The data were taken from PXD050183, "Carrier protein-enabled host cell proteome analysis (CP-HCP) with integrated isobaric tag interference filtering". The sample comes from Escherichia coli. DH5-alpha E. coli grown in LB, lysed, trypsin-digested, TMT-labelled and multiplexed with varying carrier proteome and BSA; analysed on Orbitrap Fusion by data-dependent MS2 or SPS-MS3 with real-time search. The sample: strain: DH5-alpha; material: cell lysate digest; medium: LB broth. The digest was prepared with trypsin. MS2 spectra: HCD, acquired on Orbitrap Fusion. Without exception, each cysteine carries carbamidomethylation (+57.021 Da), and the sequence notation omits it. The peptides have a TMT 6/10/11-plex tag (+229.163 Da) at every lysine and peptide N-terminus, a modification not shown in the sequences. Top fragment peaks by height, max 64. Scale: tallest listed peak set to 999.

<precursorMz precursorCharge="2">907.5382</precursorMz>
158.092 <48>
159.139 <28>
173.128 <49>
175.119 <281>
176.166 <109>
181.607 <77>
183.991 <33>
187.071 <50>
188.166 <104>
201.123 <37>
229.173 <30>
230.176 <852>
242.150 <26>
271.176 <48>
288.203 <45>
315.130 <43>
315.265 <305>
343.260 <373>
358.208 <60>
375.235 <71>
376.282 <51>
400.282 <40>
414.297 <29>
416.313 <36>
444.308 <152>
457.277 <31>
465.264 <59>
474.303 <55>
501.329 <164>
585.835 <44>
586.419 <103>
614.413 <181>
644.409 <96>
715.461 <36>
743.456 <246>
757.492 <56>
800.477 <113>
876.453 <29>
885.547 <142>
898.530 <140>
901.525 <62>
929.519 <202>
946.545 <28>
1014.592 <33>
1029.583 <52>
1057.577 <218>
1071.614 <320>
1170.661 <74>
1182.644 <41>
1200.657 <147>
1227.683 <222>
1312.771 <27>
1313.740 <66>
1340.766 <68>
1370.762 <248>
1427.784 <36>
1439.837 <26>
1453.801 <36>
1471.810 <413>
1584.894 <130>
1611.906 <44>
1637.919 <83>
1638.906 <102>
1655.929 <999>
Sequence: LTGLEGEQLGIVSLR [confident, 99%]
Formula: C77[13C]4H141N20[15N]O25
Bond coverage: 14 of 14
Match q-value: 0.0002
Protein match: Translation initiation factor IF-3 (infC, P0A709)
Protein's organism: Escherichia coli
Observed mass: 1813.062 Da
Order not fixed by the main ion series: none
Identified fragments: y1-NH3 158.092, internal SL-CO 173.128, y1 175.119, internal EG 187.071, internal SL 201.123, internal QL 242.150, y2-NH3 271.176, y2 288.203, internal GEQ 315.130, a1 315.265, b1 343.260, y3-NH3 358.208, y3 375.235, a2 416.313, b2 444.308, y4-NH3 457.277, y4 474.303, b3 501.329, b4 614.413, y6 644.409, b5 743.456, y7 757.492, b6 800.477, y8 885.547, precursor-H2O++ 898.530, a7 901.525, b7 929.519, y9 1014.592, a8 1029.583, b8 1057.577, y10 1071.614, b9 1170.661, y11-H2O 1182.644, y11 1200.657, b10 1227.683, a11 1312.771, y12 1313.740, b11 1340.766, y13 1370.762, b12 1439.837, y14-H2O 1453.801, y14 1471.810